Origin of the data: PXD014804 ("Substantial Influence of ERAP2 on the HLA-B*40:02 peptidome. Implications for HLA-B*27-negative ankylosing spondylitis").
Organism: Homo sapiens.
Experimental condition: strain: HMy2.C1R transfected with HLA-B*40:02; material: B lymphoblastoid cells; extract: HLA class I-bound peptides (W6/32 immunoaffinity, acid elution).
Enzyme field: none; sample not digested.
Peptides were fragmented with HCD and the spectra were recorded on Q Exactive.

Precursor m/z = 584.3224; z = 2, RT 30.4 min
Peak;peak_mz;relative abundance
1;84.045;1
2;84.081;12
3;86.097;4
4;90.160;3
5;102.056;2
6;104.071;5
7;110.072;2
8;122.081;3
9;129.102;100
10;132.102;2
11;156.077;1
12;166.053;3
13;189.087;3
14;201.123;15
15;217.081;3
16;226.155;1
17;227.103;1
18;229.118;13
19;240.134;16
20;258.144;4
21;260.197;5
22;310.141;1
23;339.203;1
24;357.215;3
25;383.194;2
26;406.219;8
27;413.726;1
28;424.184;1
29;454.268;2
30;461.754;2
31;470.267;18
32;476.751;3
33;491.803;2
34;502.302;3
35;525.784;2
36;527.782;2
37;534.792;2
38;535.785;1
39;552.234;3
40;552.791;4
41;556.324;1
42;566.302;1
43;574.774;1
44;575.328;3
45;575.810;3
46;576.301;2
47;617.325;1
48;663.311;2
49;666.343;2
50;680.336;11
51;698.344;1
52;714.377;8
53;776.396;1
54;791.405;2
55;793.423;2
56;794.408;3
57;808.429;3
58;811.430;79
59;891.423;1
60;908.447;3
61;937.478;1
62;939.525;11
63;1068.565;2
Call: VEKPPDNQKL
Estimated confidence: 0.99
Formula: C51H86N14O17; Theoretical neutral mass: 1166.6295 Da; Bonds covered: 8 of 9
Peak labels: 132.10 -> y1+ | 260.20 -> y2+ | 502.30 -> y4+ | 617.33 -> y5+ | 714.38 -> y6+ | 811.43 -> y7+ | 406.22 -> y7++ | 939.53 -> y8+ | 470.27 -> y8++ | 1068.57 -> y9+ | 534.79 -> y9++ | 229.12 -> b2+ | 357.22 -> b3+ | 454.27 -> b4+ | 666.34 -> b6+ | 908.45 -> b8+ | 793.42 -> y7-H2O+ | 794.41 -> y7-NH3+ | 461.75 -> y8-NH3++ | 525.78 -> y9-H2O++ | 339.20 -> b3-H2O+ | 891.42 -> b8-NH3+ | 201.12 -> a2+ | 575.81 -> precursor-NH3++ | 226.16 -> int(KP) | 240.13 -> int(EK-H2O) | 258.14 -> int(EK) | 310.14 -> int(PPD) | 424.18 -> int(PPDN) | 680.34 -> int(PPDNQK) | 84.05 -> imm E-H2O | 84.08 -> imm K-NH3 | 86.10 -> imm L/I | 102.06 -> imm E